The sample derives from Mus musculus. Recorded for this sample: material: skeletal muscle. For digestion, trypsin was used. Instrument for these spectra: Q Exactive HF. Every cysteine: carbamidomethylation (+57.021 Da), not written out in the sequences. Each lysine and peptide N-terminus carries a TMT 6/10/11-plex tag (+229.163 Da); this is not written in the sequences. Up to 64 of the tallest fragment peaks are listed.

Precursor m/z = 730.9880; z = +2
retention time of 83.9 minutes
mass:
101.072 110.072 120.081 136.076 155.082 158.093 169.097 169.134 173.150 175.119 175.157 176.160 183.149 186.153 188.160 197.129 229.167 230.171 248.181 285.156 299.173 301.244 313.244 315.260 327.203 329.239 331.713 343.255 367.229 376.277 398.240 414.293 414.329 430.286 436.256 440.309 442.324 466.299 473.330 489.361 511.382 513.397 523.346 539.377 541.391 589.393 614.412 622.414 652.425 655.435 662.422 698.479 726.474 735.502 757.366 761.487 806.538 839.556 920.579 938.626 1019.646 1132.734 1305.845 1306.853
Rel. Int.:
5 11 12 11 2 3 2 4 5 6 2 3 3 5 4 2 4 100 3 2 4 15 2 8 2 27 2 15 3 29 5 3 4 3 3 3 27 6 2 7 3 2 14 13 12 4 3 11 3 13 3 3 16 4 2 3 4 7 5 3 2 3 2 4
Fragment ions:
ion	m/z
y1 +K	376.277
y2 +F	523.346
y3 +V	622.414
y4 +I	735.502
y5 +A	806.538
y6 +N	920.579
y7 +V	1019.646
y8 +L	1132.734
b1 +V	329.239
b2 +L	442.324
b3 +V	541.391
b4 +N	655.435
b5 +A	726.474
b6 +I	839.556
b7 +V	938.626
a1	301.244
a2	414.329
a3	513.397
a5	698.479
internal VNA	285.156
internal NAI	299.173
internal LVN	327.203
internal LVNA	398.240
Imm-F	120.081
cleaved tag	230.171
Suggested sequence: VLVNAIVFK, probability 0.99
Formula: C65[13C]8H123N13[15N]2O15; Theoretical neutral mass: 1459.9532 Da; Matched intensity: 65%; Protein: Ovalbumin (SERPINB14, P01012); Position in protein: 174-182; Peptide ends: one end was not made by the enzyme; Residues whose order the peaks leave open: none